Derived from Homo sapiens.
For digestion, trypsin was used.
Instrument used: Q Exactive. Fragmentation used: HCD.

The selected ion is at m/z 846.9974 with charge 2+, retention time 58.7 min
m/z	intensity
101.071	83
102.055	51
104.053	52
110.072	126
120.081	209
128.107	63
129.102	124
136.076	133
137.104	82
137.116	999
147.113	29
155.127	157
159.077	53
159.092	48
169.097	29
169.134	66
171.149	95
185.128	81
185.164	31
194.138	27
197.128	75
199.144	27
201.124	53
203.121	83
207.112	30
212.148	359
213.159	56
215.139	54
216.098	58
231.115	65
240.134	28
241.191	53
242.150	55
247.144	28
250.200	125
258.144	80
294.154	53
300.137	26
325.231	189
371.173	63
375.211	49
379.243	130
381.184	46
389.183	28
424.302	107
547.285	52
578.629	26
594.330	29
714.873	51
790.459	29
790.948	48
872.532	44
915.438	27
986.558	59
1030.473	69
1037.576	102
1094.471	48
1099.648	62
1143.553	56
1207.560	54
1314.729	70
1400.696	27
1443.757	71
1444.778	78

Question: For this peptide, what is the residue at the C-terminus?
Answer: K = lysine.

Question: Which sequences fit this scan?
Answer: LK(+8)ESGAINTSLFVLGK(+8)
ID confidence: 99%

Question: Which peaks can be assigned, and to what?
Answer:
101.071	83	?
102.055	51	imm(E)
104.053	52	?
110.072	126	?
120.081	209	imm(F)
128.107	63	?
129.102	124	?
136.076	133	?
137.104	82	?
137.116	999	y1-18
147.113	29	?
155.127	157	y1
159.077	53	?
159.092	48	?
169.097	29	?
169.134	66	?
171.149	95	?
185.128	81	?
185.164	31	?
194.138	27	y2-18
197.128	75	?
199.144	27	?
201.124	53	?
203.121	83	?
207.112	30	?
212.148	359	y2
213.159	56	?
215.139	54	?
216.098	58	SGA internal
231.115	65	?
240.134	28	?
241.191	53	?
242.150	55	GAI internal
247.144	28	?
250.200	125	b2
258.144	80	?
294.154	53	?
300.137	26	?
325.231	189	y3
371.173	63	?
375.211	49	?
379.243	130	b3
381.184	46	?
389.183	28	?
424.302	107	y4
547.285	52	?
578.629	26	?
594.330	29	b6
714.873	51	?
790.459	29	y15^2+
790.948	48	?
872.532	44	y8
915.438	27	?
986.558	59	y9
1030.473	69	?
1037.576	102	?
1094.471	48	?
1099.648	62	y10
1143.553	56	?
1207.560	54	?
1314.729	70	y13
1400.696	27	?
1443.757	71	?
1444.778	78	?

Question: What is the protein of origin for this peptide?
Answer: Kinesin-like protein KIF22 (KIF22, Q14807), residues 291 to 306.

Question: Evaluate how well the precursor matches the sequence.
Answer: We calculate m/z 846.9969, so the error is +0.6 ppm.

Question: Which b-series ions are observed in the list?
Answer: b2, b3 and b6.